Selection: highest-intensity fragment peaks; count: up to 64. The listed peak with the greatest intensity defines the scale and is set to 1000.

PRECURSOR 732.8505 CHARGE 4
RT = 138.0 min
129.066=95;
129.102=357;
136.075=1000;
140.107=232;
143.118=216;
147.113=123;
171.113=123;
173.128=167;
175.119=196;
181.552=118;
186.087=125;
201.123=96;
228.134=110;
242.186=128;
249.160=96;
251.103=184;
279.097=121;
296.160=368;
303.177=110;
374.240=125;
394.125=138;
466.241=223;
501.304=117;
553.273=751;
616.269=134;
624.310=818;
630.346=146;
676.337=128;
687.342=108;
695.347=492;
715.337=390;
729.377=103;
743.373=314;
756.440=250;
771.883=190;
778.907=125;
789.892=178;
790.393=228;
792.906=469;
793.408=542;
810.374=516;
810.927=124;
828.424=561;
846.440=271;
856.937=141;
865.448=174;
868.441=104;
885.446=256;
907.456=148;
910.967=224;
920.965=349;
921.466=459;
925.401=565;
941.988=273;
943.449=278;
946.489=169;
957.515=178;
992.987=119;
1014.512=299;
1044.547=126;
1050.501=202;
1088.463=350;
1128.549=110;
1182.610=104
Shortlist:
1. LKLEDFFARN(+0.98)SYVAGQYDDAASYQR, fairly high, 85%
Mass error: +0.1 ppm; Backbone bonds with an ion: 14 of 24; Measured neutral mass: 2927.373 Da; Residues the ladder does not order: L1-K2, L3-Y12
Ion assignments:
129.066  int AG
136.075  imm Y
143.118  int VA-CO
171.113  int VA
175.119  y1
186.087  int GQ
228.134  int VAG
242.186  b2
251.103  int SY
279.097  int YD
303.177  y2
394.125  int YDD
466.241  y3
553.273  y4
624.310  y5
695.347  y6
729.377  b6-NH3
743.373  b12(2+)
792.906  b13(2+)
793.408  b13(2+) isotope
810.374  y7
828.424  b14(2+)
856.937  b15(2+)
920.965  b16(2+)
921.466  b16(2+) isotope
925.401  y8
1088.463  y9

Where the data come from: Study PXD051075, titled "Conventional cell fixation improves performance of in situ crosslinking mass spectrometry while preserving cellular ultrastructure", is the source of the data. The study covers Escherichia coli and Homo sapiens. The digestion used trypsin. How were the spectra acquired? On Orbitrap Eclipse, using HCD.